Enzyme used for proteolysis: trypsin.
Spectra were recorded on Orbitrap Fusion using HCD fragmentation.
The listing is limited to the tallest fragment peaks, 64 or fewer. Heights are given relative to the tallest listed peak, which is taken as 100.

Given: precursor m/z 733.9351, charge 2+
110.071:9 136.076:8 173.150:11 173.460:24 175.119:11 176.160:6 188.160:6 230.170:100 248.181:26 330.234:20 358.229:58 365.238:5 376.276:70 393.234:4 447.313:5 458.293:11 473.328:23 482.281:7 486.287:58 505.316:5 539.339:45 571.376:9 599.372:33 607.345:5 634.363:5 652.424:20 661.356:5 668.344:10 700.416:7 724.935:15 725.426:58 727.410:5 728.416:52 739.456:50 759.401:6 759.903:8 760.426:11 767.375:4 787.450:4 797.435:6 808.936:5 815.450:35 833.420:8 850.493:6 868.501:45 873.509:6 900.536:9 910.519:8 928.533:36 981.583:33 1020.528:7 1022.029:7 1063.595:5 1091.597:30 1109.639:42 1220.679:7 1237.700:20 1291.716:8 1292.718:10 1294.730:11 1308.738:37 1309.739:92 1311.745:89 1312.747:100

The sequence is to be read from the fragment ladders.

The precursor appears at m/z 733.9351 with charge 2+; its neutral mass is 1465.856 Da.

For the y series, read from the C-terminus and start from water plus a proton (19.018):
y1 376.276: +357.258 = K(+229.16)
y2 539.339: +163.063 = Y
y3 652.424: +113.085 = L/I
y4 739.456: +87.032 = S
y5 868.501: +129.045 = E
y6 981.583: +113.082 = L/I
y7 1109.639: +128.056 = Q
From the end of the y ladder to the whole peptide (MH+): 357.22 = Q with the terminal +229.16

b series read N-terminus first; origin at a proton (1.007):
b1 358.229: +357.222 = Q with the terminal +229.16
b2 486.287: +128.058 = Q
b3 599.372: +113.085 = L/I
b4 728.416: +129.044 = E
b5 815.450: +87.034 = S
b6 928.533: +113.083 = L/I
b7 1091.597: +163.064 = Y
End of the b ladder to MH+ - H2O: 357.26 = K(+229.16)

Assigned peptide [TMT6plex]-QQLESLYK[TMT6plex], theoretical mass 1465.855 Da. The ladders do not distinguish L from I.

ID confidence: 99%
Fragment annotation: 136.076: imm(Y) | 230.170: intact tag | 330.234: a1 | 358.229: b1 | 376.276: y1 | 458.293: a2 | 486.287: b2 | 539.339: y2 | 571.376: a3 | 599.372: b3 | 652.424: y3 | 700.416: a4 | 724.935: parent-H2O++ | 725.426: parent-NH3++ | 728.416: b4 | 739.456: y4 | 787.450: a5 | 797.435: b5-H2O | 815.450: b5 | 850.493: y5-H2O | 868.501: y5 | 900.536: a6 | 910.519: b6-H2O | 928.533: b6 | 981.583: y6 | 1063.595: a7 | 1091.597: b7 | 1109.639: y7